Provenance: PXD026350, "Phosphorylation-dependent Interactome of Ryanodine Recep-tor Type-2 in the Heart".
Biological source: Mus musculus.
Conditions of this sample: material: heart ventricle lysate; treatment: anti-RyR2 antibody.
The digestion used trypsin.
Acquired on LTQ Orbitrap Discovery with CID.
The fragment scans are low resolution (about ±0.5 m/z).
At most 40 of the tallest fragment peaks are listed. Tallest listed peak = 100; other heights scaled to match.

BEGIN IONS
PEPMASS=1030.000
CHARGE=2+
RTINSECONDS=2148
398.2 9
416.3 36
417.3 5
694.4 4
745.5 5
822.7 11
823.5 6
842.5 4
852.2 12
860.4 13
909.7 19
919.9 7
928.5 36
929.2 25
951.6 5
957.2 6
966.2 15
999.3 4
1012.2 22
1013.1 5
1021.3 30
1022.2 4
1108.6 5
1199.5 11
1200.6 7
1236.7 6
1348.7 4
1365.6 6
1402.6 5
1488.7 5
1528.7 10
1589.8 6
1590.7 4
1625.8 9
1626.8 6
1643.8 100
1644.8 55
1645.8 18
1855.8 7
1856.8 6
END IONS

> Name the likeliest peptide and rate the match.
{"LKDLTSSDTFKEYDPDGK": "firm, 99%"}

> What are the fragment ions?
[(398.2, "y4-H2O"), (416.3, "y4"), (417.3, "y4 13C"), (694.4, "y6"), (745.5, "b7"), (822.7, "b14 2+"), (842.5, "b8-H2O"), (852.2, "y15 2+"), (860.4, "b8"), (909.7, "y16 2+"), (928.5, "b16 2+"), (951.6, "y8"), (1021.3, "p-H2O 2+"), (1108.6, "b10"), (1199.5, "y10"), (1200.6, "y10 13C"), (1236.7, "b11"), (1348.7, "b12-NH3"), (1365.6, "b12"), (1488.7, "y13"), (1528.7, "b13"), (1589.8, "y14"), (1590.7, "y14 13C"), (1625.8, "b14-H2O"), (1643.8, "b14"), (1644.8, "b14 13C"), (1855.8, "b16"), (1856.8, "b16 13C")]